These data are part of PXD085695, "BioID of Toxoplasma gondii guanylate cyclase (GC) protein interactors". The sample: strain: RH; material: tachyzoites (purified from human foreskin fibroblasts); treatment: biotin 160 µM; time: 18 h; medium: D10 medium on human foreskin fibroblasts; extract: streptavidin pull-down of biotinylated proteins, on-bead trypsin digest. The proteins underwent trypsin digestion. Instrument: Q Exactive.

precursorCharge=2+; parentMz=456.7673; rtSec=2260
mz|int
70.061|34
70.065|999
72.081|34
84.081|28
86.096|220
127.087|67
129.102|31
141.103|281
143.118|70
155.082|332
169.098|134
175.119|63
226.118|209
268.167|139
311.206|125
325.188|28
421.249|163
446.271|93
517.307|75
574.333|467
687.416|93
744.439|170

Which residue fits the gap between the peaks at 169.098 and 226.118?
Here the gap is 57.020, a match for glycine (G) with its residue mass of 57.021.

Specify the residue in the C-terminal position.
R, that is, arginine.

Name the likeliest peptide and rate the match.
APGLGATLGR
Probability correct: 0.99

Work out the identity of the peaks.
175.119,y1
446.271,y4
517.307,y5
574.333,y6
687.416,y7
744.439,y8
421.249,y9++
169.098,b2
226.118,b3
141.103,a2
127.087,internal-PG-CO
155.082,internal-PG
268.167,internal-PGL
325.188,internal-PGLG
70.065,imm(P)
86.096,imm(L/I)

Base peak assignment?
m/z 70.065 is labelled imm(P), which refers to the immonium ion of proline.

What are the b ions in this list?
b2 and b3.